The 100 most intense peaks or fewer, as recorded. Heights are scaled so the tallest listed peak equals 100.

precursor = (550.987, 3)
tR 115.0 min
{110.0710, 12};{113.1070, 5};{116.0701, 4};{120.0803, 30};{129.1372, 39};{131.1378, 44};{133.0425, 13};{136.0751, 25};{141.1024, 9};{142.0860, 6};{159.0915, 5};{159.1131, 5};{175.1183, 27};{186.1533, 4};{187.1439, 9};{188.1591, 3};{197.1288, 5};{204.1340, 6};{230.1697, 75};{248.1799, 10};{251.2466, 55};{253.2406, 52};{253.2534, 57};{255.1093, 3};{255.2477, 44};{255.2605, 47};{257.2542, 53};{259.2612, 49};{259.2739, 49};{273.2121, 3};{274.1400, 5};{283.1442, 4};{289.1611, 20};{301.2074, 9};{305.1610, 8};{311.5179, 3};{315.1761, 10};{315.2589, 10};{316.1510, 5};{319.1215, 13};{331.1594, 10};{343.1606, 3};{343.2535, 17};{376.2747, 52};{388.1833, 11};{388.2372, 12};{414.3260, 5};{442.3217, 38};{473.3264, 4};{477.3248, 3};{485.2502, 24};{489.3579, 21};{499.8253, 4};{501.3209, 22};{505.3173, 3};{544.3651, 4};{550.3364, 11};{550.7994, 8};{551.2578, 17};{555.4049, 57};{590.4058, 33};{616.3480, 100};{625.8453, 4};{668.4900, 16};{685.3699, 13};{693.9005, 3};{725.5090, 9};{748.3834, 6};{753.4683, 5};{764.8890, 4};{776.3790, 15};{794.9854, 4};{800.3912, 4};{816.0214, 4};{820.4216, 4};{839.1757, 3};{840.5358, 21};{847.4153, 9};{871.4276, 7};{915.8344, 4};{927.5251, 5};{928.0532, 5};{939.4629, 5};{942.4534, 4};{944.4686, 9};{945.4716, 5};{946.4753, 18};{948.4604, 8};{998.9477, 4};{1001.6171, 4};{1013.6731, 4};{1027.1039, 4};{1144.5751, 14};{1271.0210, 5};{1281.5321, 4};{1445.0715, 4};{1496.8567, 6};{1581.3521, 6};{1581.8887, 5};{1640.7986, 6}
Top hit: (+229.16)-GTIDC(+57.02)ATITIK(+229.16) 99%
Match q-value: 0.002 | Organism: Mytilus galloprovincialis | Measured neutral mass: 1649.939 Da | Residues the ladder does not order: G1-T2
Fragment ions: b4 (616.3480), cleaved tag (230.1697), y1 (376.2747), tag reporter (131.1378), tag reporter (129.1372), y3 (590.4058), b3 (501.3209), y2 (489.3579), b5 (776.3790), b9-H2O (1144.5751), imm. C(cam) (133.0425), b2 (388.2372), b6 (847.4153), b7 (948.4604), a5 (748.3834), a3 (473.3264)

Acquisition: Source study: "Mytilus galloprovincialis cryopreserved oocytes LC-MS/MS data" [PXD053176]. The biological source of the sample is Mytilus galloprovincialis. Sample conditions: material: oocytes; multiplexed conditions: seawater control, DMSO 1.5 M, ethylene glycol 1.5 M, each cryoprotectant with flash freezing or monitored slow freezing; fraction: 5. The digesting enzyme was trypsin. Mass spectrometer: LTQ Orbitrap Elite.